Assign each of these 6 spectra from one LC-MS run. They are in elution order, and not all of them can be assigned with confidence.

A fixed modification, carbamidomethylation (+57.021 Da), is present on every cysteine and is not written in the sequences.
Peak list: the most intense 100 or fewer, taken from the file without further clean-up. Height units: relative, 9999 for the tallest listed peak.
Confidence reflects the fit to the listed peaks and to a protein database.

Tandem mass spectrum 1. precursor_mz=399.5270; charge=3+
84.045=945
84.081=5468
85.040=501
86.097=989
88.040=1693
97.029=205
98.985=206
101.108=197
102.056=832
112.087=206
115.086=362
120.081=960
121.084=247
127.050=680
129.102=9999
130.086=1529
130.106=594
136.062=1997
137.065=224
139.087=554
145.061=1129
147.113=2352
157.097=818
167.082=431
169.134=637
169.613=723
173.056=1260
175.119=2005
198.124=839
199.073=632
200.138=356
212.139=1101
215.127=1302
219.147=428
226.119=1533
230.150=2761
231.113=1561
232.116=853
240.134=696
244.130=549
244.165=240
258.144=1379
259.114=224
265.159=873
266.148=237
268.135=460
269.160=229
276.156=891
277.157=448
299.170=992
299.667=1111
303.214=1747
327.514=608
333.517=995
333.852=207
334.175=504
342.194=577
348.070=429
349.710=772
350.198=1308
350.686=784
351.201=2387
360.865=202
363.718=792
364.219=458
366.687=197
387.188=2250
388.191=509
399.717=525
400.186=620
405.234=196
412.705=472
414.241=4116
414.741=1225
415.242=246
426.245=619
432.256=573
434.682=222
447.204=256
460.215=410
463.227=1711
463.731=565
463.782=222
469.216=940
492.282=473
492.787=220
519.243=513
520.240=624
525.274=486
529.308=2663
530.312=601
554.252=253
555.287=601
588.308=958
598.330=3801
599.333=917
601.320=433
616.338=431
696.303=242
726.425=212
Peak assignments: 84.045: E-H2O immonium, 84.081: K-NH3 immonium, 88.040: a1, 101.108: K immonium, 102.056: E immonium, 112.087: R-NH3 immonium, 145.061: a2, 173.056: b2, 175.119: y1, 240.134: int(GVT-H2O), 244.130: a3, 258.144: int(GVT), 265.159: y4(2+), 299.667: y5-H3PO4(2+), 303.214: y2, 334.175: b7-H3PO4(2+), 363.718: y6-H3PO4(2+), 364.219: y6-H3PO4(2+) isotope, 412.705: y6(2+), 414.241: y3-H2O, 415.242: y3-H2O isotope, 432.256: y3, 463.227: y7(2+), 463.731: y7(2+) isotope, 492.282: y9-H3PO4(2+), 492.787: y9-H3PO4(2+) isotope, 529.308: y4, 530.312: y4 isotope, 598.330: y5-H3PO4, 599.333: y5-H3PO4 isotope, 696.303: y5, 726.425: y6-H3PO4
First choice: DGVTKS(ph)PEKR
Match confidence: secure, 99%
Bonds covered: 8 of 9
Precursor neutral mass: 1195.559 Da
Residues whose order the peaks leave open: D1-G2

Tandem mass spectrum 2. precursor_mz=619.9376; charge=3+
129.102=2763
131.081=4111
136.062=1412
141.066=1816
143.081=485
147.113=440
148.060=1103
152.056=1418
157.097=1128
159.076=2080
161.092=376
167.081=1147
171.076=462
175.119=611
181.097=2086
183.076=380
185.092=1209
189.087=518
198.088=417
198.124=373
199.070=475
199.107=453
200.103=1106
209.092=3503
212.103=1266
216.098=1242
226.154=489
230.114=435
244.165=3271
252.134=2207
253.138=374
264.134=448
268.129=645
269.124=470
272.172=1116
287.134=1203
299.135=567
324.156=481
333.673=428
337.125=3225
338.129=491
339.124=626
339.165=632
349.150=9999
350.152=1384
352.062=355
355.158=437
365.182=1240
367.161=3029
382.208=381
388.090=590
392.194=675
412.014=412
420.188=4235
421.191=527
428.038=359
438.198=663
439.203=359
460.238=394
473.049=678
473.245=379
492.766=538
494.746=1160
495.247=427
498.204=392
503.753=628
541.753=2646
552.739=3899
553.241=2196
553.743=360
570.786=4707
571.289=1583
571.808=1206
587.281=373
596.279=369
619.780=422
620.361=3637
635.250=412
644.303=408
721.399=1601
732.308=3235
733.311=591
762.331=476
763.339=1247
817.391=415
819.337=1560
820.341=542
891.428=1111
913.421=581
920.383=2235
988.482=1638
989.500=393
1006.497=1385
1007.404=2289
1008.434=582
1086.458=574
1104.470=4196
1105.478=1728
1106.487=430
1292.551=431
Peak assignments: 129.102: y1-H2O, 131.081: int(AS-CO), 141.066: int(AS-H2O), 147.113: y1, 157.097: y3-H3PO4(2+), 159.076: int(AS), 161.092: int(ST-CO), 167.081: int(PS-H2O), 171.076: int(ST-H2O), 181.097: a2, 185.092: int(PS), 189.087: int(ST), 198.088: int(QS-H2O), 199.107: int(TP), 200.103: int(AQ), 209.092: b2, 212.103: int(ASA-H2O), 216.098: int(QS), 226.154: y2-H2O, 230.114: int(ASA), 244.165: y2, 252.134: a3, 253.138: a3 isotope, 269.124: int(SAQ-H2O), 287.134: int(SAQ), 339.165: a4, 349.150: b4-H2O, 350.152: b4-H2O isotope, 367.161: b4, 420.188: b5-H2O, 421.191: b5-H2O isotope, 438.198: b5, 439.203: b5 isotope, 503.753: y10-H3PO4(2+), 552.739: y10(2+), 553.241: y10(2+) isotope, 553.743: y10(2+) 2nd isotope, 587.281: precursor-H3PO4(3+), 635.250: y5, 732.308: y6, 733.311: y6 isotope, 819.337: y7, 820.341: y7 isotope, 920.383: y8, 1006.497: y10-H3PO4, 1086.458: y10-H2O, 1104.470: y10, 1105.478: y10 isotope, 1106.487: y10 2nd isotope, 1292.551: y12
First choice: (pyro)-QPASAQSTPSTSPHSS(ph)PK
Match confidence: probable, 95%
Bonds covered: 11 of 17
Precursor neutral mass: 1856.791 Da
Residues whose order the peaks leave open: Q1-P2, A3-S4, S7-T8, P9-S10, H14-S16

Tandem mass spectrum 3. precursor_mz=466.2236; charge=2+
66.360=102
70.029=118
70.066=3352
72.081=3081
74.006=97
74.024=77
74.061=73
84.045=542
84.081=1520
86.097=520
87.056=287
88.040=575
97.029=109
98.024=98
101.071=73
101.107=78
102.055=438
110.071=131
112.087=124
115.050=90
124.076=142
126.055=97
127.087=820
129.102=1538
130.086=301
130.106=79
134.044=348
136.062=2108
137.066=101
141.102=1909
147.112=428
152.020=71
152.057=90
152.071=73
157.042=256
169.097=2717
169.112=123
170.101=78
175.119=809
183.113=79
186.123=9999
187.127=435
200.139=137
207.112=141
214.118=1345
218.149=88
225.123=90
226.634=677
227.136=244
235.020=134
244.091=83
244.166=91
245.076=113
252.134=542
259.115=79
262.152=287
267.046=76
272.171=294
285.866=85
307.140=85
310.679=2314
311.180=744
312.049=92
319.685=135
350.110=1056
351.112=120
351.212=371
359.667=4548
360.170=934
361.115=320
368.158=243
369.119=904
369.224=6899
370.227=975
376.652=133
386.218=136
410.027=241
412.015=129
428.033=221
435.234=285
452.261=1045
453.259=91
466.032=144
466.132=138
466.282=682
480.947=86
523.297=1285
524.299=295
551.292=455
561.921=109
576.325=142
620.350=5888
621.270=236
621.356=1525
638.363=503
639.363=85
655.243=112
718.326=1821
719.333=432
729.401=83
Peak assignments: 70.066: P immonium, 72.081: V immonium, 87.056: a1, 112.087: R-NH3 immonium, 141.102: int(PA-CO), 169.097: int(PA), 170.101: int(PA) isotope, 175.119: y1, 186.123: a2, 187.127: a2 isotope, 214.118: b2, 226.634: y4-H3PO4(2+), 227.136: y4-H3PO4(2+) isotope, 262.152: y5-H3PO4(2+), 272.171: y2, 310.679: y6-H3PO4(2+), 311.180: y6-H3PO4(2+) isotope, 350.110: int(PAT(ph)), 351.112: int(PAT(ph)) isotope, 351.212: y3-H2O, 359.667: y6(2+), 360.170: y6(2+) isotope, 369.224: y3, 370.227: y3 isotope, 452.261: y4-H3PO4, 523.297: y5-H3PO4, 524.299: y5-H3PO4 isotope, 620.350: y6-H3PO4, 621.270: y5, 621.356: y6-H3PO4 isotope, 718.326: y6, 719.333: y6 isotope
First choice: NVPAT(ph)PPR
Match confidence: secure, 99%
Bonds covered: 5 of 7
Precursor neutral mass: 930.433 Da
Residues whose order the peaks leave open: N1-V2, A4-T5

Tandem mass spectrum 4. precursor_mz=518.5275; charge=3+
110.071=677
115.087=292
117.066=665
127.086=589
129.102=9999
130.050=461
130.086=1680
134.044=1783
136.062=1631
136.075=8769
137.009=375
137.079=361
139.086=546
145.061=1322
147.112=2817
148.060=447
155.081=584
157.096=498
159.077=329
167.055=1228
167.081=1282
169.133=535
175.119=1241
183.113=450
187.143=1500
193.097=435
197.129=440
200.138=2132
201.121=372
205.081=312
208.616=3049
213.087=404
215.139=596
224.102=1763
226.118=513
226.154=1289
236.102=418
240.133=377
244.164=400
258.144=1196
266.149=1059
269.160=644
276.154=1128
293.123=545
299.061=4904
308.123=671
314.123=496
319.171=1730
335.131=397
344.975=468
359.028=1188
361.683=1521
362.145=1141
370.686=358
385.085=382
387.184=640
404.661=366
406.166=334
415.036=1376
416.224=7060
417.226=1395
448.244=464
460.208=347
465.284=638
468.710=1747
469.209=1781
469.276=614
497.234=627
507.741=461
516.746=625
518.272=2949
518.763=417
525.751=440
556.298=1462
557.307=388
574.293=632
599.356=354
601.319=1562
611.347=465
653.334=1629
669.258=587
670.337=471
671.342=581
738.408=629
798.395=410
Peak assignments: 117.066: a2, 136.075: Y immonium, 137.079: Y immonium isotope, 145.061: b2, 175.119: y1, 208.616: y4(2+), 308.123: b3, 319.171: y3, 370.686: y8-H3PO4(2+), 416.224: y4, 417.226: y4 isotope, 497.234: int(PGTPGS), 574.293: y6, 653.334: y7-H2O, 671.342: y7
First choice: SGYSS(ph)PGS(ph)PGTPGSR
Match confidence: favoured, 80%
Other candidates: SGYS(ph)SPGS(ph)PGTPGSR (outside chance, 15%)
Precursor neutral mass: 1552.561 Da

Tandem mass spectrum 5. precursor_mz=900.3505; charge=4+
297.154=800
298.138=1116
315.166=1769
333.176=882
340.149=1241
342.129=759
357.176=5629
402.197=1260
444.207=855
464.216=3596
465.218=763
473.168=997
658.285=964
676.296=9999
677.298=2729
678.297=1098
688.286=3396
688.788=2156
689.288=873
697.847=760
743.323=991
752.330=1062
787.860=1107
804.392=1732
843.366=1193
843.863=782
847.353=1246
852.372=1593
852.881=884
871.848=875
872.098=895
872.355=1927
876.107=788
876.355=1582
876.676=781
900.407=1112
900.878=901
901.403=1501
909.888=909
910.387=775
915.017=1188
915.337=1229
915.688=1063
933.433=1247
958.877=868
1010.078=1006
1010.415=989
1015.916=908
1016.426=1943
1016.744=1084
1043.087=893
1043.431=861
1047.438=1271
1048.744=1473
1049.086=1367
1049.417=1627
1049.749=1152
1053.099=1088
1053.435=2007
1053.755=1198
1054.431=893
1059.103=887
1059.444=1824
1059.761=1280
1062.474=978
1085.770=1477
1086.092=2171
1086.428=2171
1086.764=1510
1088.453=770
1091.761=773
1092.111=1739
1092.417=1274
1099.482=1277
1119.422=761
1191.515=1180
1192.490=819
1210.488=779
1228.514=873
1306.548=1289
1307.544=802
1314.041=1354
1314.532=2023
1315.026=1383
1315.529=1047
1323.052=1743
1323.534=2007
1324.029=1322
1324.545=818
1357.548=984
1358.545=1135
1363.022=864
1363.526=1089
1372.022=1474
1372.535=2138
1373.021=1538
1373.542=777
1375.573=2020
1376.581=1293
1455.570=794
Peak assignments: 315.166: y3-H2O, 333.176: y3, 340.149: b3-NH3, 342.129: int(PED), 357.176: b3, 402.197: int(SEGK), 444.207: b4, 464.216: y4, 465.218: y4 isotope, 473.168: int(PDME), 658.285: y6-H2O, 676.296: y6, 677.298: y6 isotope, 678.297: y6 2nd isotope, 688.286: y12-H3PO4(2+), 688.788: y12-H3PO4(2+) isotope, 689.288: y12-H3PO4(2+) 2nd isotope, 752.330: y13-H3PO4(2+), 804.392: y7, 852.372: y15-H3PO4(2+), 852.881: y15-H3PO4(2+) isotope, 909.888: y16-H3PO4(2+), 910.387: y16-H3PO4(2+) isotope, 933.433: y8, 958.877: y16(2+), 1062.474: y9, 1099.482: b10, 1191.515: y10, 1306.548: y11, 1307.544: y11 isotope, 1372.022: y24-H3PO4(2+), 1372.535: y24-H3PO4(2+) isotope, 1375.573: y12-H3PO4, 1376.581: y12-H3PO4 isotope
First choice: NLESEGKPEDEGS(ph)TEDEAKS(ph)DEEEKPDMEGK
Match confidence: favoured, 70%
Other candidates: NLESEGKPEDEGST(ph)EDEAKS(ph)DEEEKPDMEGK (outside chance, 25%)
Precursor neutral mass: 3597.373 Da

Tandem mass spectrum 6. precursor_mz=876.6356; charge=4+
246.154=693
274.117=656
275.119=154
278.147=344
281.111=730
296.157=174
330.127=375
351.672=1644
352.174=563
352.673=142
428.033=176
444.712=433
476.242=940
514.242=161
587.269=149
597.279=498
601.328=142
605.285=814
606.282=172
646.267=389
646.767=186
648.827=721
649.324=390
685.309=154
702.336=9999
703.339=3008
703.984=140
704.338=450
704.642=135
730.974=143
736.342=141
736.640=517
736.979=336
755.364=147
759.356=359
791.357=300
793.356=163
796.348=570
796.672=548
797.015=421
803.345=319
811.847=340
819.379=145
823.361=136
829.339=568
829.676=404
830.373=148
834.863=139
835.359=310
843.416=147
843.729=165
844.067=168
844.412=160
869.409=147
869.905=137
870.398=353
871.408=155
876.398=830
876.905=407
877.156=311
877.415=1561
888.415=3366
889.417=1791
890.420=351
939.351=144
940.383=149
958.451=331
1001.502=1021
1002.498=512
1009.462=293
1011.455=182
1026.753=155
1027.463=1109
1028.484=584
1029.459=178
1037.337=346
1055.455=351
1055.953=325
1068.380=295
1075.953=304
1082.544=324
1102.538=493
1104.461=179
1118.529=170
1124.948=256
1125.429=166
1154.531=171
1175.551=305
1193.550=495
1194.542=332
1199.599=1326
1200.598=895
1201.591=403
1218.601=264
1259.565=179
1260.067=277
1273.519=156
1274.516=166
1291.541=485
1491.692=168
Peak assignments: 246.154: y2, 278.147: int(PPT-H2O), 296.157: int(PPT), 351.672: y6(2+), 352.174: y6(2+) isotope, 352.673: y6(2+) 2nd isotope, 444.712: y7(2+), 476.242: y4, 514.242: b9-H3PO4(2+), 587.269: y5-H2O, 605.285: y5, 606.282: y5 isotope, 646.267: b11-H3PO4(2+), 646.767: b11-H3PO4(2+) isotope, 648.827: y11(2+), 649.324: y11(2+) isotope, 685.309: y6-NH3, 702.336: y6, 703.339: y6 isotope, 704.338: y6 2nd isotope, 736.640: b19(3+), 736.979: b19(3+) isotope, 759.356: b6, 811.847: b14-H3PO4(2+), 870.398: y7-H2O, 871.408: y7-H2O isotope, 888.415: y7, 889.417: y7 isotope, 890.420: y7 2nd isotope, 958.451: b8, 1001.502: y8, 1002.498: y8 isotope, 1027.463: b9-H3PO4, 1055.455: b19-H3PO4(2+), 1055.953: b19-H3PO4(2+) isotope, 1102.538: y9, 1199.599: y10, 1200.598: y10 isotope, 1259.565: b23-H3PO4(2+), 1260.067: b23-H3PO4(2+) isotope, 1273.519: y22(2+), 1291.541: b11-H3PO4
First choice: ERSEKEAQS(ph)PS(ph)PPHPVSM(ox)GPPTLWPETEAR
Match confidence: probable, 95%
Bonds covered: 11 of 29
Precursor neutral mass: 3502.513 Da
Residues whose order the peaks leave open: E1-E6, A7-Q8, S9-G19, T27-E28, A29-R30

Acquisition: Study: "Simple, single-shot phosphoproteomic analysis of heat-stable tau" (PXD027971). The study's record names Macaca mulatta and Rattus norvegicus. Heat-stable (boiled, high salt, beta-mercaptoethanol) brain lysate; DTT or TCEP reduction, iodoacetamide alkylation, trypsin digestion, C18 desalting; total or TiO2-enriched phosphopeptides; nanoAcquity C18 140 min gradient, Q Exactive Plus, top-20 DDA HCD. Conditions of this sample: material: dorsolateral prefrontal cortex; time: 15.5 years of age; age group: young; extract: heat-stable fraction, TiO2 phosphopeptide enrichment. The digesting enzyme was trypsin.